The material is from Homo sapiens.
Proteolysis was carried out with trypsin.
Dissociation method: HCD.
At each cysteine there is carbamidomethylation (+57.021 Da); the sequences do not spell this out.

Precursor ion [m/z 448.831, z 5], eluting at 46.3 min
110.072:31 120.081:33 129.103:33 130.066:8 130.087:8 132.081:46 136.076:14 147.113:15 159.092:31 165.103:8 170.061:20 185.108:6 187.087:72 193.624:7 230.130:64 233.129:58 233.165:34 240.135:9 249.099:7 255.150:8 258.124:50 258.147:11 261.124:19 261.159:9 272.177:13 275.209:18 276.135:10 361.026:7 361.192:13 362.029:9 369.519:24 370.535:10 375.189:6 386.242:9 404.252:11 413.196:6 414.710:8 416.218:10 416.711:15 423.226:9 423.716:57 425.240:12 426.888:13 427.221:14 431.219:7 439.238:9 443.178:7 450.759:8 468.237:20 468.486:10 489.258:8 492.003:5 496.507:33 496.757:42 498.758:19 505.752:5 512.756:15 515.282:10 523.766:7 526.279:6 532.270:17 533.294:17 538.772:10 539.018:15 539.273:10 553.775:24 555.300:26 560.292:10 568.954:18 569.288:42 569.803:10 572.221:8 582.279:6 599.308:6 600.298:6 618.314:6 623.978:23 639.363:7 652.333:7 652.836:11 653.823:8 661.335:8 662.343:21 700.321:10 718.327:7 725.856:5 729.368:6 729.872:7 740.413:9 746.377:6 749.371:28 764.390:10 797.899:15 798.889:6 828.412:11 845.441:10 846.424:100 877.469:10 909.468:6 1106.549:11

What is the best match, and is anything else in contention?
AWLFQHLTHPYPSEEQ[+0.9840]KK
Reliability: secure

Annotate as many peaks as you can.
110.07 imm H, 120.08 imm F, 129.10 y1-H2O, 130.09 y1-NH3, 136.08 imm Y, 147.11 y1, 159.09 imm W, 230.13 a2, 233.13 int(PY-CO), 233.17 int(LF-CO), 258.12 b2, 258.15 y4-H2O++, 261.12 int(PY), 261.16 int(LF), 275.21 y2, 276.14 int(FQ), 369.52 y9+++, 375.19 y6++, 386.24 y3-H2O, 404.25 y3, 413.20 int(FQH), 414.71 y7-H2O++, 423.72 y7++, 443.18 int(PSEE), 489.26 int(HLTH), 515.28 y4-H2O, 526.28 int(LFQH), 532.27 y13+++, 533.29 y4, 553.78 y9++, 572.22 int(PSEEQ[+0.9840]), 623.98 y15+++, 662.34 y5, 700.32 int(PSEEQ[+0.9840]K), 729.37 y12++, 729.87 y12++ M+1, 746.38 b12++, 749.37 y6, 797.90 y13++, 828.41 y7-H2O, 846.42 y7, 1106.55 y9

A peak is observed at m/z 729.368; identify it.
The identity of the m/z 729.368 peak is y12++: the last 12 residues (LTHPYPSEEQKK), charge 2+.